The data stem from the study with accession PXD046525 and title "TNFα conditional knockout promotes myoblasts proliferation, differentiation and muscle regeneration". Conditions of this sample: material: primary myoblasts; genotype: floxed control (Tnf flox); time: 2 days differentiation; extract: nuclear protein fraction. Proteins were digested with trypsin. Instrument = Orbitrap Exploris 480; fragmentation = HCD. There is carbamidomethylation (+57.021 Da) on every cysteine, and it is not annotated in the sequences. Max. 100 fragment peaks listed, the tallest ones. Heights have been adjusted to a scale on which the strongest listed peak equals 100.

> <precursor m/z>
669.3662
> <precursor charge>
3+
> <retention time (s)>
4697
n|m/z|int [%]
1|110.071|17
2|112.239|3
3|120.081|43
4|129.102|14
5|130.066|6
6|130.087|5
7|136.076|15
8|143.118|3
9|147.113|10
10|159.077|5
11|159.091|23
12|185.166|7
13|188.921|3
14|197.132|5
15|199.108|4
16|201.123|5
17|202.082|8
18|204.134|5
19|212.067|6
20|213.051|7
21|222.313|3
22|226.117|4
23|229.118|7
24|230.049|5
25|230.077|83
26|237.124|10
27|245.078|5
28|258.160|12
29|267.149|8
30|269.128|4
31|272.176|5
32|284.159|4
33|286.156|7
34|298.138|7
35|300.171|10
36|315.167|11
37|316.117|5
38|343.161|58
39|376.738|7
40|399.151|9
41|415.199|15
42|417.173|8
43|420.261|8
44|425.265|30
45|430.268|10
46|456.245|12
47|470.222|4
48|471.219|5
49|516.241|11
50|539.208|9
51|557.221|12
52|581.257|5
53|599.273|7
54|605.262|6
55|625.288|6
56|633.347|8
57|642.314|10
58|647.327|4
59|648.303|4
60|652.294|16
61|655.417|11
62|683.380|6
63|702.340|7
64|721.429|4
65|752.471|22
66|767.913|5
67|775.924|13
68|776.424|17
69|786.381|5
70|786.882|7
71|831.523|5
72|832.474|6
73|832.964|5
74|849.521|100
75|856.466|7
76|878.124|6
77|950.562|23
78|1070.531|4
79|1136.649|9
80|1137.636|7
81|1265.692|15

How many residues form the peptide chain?
A total of 17 residues.

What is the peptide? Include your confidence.
#1 DNLLWVEWTPPPKPVSK: 0.99

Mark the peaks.
129.102 → y1-H2O
130.087 → y1-NH3
147.113 → y1
159.091 → Imm-W
199.108 → internal-TP
201.123 → internal-VE-CO
202.082 → a2
212.067 → b2-H2O
213.051 → b2-NH3
229.118 → internal-VE
230.077 → b2
258.160 → internal-WV-CO
272.176 → internal-LW-CO
284.159 → internal-PVS
286.156 → internal-WV
300.171 → internal-LW
315.167 → a3
343.161 → b3
376.738 → y7²⁺
415.199 → internal-WVE
420.261 → internal-PPPK
425.265 → y8²⁺
430.268 → y4
456.245 → b4
633.347 → y11²⁺
655.417 → y6
752.471 → y7
775.924 → y13²⁺
776.424 → y13²⁺ 13C
831.523 → y8-H2O
832.474 → y14²⁺
849.521 → y8
950.562 → y9
1136.649 → y10
1265.692 → y11

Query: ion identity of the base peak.
For m/z 849.521, the assignment is y8: the last 8 residues (PPPKPVSK), charge 1+.

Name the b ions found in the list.
b2, b3 and b4.

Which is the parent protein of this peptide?
Interleukin-6 receptor subunit beta (Il6st, Q00560), residues 434 to 450.